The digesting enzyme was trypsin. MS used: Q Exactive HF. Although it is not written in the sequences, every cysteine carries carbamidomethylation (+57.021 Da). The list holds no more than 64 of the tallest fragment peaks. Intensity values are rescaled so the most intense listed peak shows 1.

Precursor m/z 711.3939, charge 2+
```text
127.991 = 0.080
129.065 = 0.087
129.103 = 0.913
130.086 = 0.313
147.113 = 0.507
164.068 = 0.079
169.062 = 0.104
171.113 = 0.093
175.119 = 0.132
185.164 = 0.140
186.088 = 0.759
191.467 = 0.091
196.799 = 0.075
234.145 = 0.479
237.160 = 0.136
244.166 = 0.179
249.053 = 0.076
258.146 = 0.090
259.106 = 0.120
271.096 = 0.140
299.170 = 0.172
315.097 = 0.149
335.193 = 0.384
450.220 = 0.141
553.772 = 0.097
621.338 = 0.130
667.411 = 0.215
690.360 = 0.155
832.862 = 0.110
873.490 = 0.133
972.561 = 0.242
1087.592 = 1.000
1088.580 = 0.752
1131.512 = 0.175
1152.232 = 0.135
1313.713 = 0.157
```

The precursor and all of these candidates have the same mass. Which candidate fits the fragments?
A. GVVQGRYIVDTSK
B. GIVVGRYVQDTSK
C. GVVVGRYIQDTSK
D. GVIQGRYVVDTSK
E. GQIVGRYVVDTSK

E
The b and y ion matches total 7 for A, 7 for B, 6 for C, 7 for D and 9 for E.

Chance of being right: 99%
Peak assignments: y1 147.113 | y2 234.145 | y3 335.193 | y4 450.220 | b2 186.088 | b3 299.170 | b8 873.490 | b9 972.561 | b10 1087.592 | y1-H2O 129.103 | y1-NH3 130.086 | b2-NH3 169.062